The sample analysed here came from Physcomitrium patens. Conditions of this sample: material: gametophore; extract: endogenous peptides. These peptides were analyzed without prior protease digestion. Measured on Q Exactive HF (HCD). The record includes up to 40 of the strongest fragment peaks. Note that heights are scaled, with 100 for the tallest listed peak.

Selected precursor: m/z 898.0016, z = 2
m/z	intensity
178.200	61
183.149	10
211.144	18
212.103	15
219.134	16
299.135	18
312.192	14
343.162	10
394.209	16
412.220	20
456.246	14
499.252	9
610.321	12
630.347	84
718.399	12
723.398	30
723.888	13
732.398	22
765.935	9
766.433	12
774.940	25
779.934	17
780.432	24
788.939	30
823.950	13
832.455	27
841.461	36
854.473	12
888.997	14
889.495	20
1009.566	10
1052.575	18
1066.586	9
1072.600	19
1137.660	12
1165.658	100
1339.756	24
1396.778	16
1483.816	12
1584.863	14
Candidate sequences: {"IPTSGPGLTGKGVPNSISI": "near certain"}
Modifications: none | Monoisotopic mass: 1793.9887 Da | Explained intensity: 80% | Backbone bonds with an ion: 13 of 18 | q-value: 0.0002
What each peak is: 183.149 = a2; 211.144 = b2; 212.103 = internal-PN; 219.134 = y2; 299.135 = internal-PNS; 312.192 = b3; 343.162 = internal-PTSG; 412.220 = internal-PNSI; 456.246 = b5; 499.252 = internal-PNSIS; 610.321 = b7; 630.347 = y6; 723.398 = b8; 723.888 = b16-NH3++; 732.398 = b16++; 779.934 = b17-H2O++; 780.432 = b17-NH3++; 788.939 = b17++; 832.455 = b18++; 841.461 = y18++; 888.997 = precursor-H2O++; 889.495 = precursor-NH3++; 1009.566 = b11; 1066.586 = b12; 1072.600 = y11; 1137.660 = a13; 1165.658 = b13; 1339.756 = y14; 1396.778 = y15; 1483.816 = y16; 1584.863 = y17